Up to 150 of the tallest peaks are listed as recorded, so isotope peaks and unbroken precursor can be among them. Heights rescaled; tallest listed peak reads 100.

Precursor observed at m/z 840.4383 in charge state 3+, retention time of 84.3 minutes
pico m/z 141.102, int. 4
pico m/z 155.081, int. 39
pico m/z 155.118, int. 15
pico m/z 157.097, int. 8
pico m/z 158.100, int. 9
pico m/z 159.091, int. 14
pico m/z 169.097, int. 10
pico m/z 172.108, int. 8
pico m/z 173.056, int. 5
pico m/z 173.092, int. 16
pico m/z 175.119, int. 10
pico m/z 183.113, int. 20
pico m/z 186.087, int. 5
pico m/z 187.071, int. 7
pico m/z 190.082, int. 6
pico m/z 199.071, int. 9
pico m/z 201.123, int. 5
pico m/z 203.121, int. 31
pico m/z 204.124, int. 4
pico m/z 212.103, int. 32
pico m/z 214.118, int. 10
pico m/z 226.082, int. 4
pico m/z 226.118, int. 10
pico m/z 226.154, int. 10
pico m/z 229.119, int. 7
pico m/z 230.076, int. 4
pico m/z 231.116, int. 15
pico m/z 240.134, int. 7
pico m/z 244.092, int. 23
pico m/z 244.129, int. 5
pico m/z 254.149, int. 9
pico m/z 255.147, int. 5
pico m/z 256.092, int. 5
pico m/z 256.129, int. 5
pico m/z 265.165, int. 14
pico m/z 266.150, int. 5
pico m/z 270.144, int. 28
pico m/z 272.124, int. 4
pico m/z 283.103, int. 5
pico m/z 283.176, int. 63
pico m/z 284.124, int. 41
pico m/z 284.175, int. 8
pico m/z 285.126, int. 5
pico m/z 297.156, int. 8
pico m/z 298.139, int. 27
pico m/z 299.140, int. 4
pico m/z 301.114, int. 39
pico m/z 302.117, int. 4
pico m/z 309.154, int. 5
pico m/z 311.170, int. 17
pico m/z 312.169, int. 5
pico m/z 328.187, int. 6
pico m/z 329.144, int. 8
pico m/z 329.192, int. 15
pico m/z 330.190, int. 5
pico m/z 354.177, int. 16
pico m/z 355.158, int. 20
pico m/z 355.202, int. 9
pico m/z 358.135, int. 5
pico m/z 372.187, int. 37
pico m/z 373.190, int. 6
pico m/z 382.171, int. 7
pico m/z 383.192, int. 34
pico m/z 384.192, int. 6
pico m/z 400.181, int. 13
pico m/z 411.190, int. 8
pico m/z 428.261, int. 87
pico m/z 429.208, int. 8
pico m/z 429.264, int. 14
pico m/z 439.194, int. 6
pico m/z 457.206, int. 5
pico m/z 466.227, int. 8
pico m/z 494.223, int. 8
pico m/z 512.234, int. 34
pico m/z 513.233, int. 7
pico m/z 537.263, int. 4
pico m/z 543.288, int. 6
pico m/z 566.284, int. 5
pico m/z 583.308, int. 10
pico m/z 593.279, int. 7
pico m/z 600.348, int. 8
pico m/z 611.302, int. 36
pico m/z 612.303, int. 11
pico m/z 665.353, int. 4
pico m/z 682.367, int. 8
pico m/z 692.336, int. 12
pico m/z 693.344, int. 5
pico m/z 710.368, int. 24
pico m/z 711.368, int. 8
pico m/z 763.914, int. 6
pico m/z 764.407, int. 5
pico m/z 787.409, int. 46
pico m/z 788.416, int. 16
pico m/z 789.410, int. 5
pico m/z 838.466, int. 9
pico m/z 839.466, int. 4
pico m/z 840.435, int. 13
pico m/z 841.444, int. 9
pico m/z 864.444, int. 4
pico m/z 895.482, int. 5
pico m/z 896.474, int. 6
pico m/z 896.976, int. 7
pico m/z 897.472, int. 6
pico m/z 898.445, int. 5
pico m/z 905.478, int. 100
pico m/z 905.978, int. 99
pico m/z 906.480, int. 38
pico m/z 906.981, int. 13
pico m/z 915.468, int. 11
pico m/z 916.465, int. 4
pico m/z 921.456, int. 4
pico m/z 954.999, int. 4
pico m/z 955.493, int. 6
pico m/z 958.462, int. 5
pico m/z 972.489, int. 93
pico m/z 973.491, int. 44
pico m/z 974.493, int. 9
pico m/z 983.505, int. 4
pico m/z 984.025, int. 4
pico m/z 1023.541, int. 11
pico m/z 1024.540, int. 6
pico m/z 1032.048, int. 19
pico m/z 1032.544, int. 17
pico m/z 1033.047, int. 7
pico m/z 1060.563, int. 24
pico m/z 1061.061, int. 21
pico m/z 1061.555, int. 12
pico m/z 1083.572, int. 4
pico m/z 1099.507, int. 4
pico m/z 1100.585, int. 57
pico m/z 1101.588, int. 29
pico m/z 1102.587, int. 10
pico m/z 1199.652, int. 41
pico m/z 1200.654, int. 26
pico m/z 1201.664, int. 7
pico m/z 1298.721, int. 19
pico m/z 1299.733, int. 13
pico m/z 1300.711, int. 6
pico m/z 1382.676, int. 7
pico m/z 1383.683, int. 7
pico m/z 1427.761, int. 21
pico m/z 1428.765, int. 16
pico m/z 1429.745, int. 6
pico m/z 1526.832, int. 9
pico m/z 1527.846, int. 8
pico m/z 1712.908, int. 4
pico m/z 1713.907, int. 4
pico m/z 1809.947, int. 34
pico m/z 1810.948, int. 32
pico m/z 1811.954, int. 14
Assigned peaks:
175.12 y1
329.19 y3
428.26 y4
543.29 y5
787.41 y7
915.47 y8
972.49 y9
1100.59 y10
1199.65 y11
1298.72 y12
1427.76 y13
1526.83 y14
763.91 y14²⁺
1712.91 y16
1809.95 y17
905.48 y17²⁺
1032.05 y20²⁺
1060.56 y21²⁺
244.09 b3
301.11 b4
400.18 b5
457.21 b6
255.15 y2-NH3
312.17 y3-NH3
898.45 y8-NH3
896.47 y17-H2O²⁺
1023.54 y20-NH3²⁺
226.08 b3-H2O
283.10 b4-H2O
382.17 b5-H2O
439.19 b6-H2O
692.34 b9-H2O
372.19 a5
429.21 a6
840.44 p³⁺
155.08 int(GP)
157.10 int(GV)
173.06 int(DG)
186.09 int(GQ)
187.07 int(AD)
201.12 int(EV-CO)
212.10 int(GPG)
214.12 int(GVG)
226.12 int(QP)
229.12 int(EV)
254.15 int(VGP)
272.12 int(DGV)
284.12 int(PGE)
311.17 int(GVGP)
328.19 int(VEV)
329.14 int(DGVG)
373.19 int(QPF)
383.19 int(VPGE)
512.23 int(PGEVE)
537.26 int(PGVPGE)
611.30 int(PGEVEV)
285.13 int(PGE) isotope
302.12 b4 isotope
384.19 int(VPGE) isotope
429.26 y4 isotope
513.23 int(PGEVE) isotope
612.30 int(PGEVEV) isotope
693.34 b9-H2O isotope
788.42 y7 isotope
896.98 y17-H2O²⁺ isotope
897.47 y17-H2O²⁺ 2nd isotope
905.98 y17²⁺ isotope
906.48 y17²⁺ 2nd isotope
906.98 y17²⁺ 3rd isotope
916.47 y8 isotope
973.49 y9 isotope
974.49 y9 2nd isotope
1032.54 y20²⁺ isotope
1033.05 y20²⁺ 2nd isotope
1061.06 y21²⁺ isotope
1061.56 y21²⁺ 2nd isotope
1101.59 y10 isotope
1102.59 y10 2nd isotope
1200.65 y11 isotope
1201.66 y11 2nd isotope
1299.73 y12 isotope
1428.77 y13 isotope
1527.85 y14 isotope
1713.91 y16 isotope
1810.95 y17 isotope
1811.95 y17 2nd isotope
Possible identities:
1. GADGVGPGVPGEVEVVKGQPFDVGPR (confidence 0.99)
Mass error: +4.5 ppm
Explained intensity: 73%
Bonds covered: 18 of 25
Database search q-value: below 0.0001
Measured neutral mass: 2518.293 Da
Order taken from the database: G1-D3, P7-V9, G11-E12, P20-F21, G24-P25

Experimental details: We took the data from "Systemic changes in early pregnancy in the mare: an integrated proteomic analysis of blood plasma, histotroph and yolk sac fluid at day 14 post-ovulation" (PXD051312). Sample origin: Equus caballus. Peptides were generated by digestion with trypsin. Fragmentation method: HCD.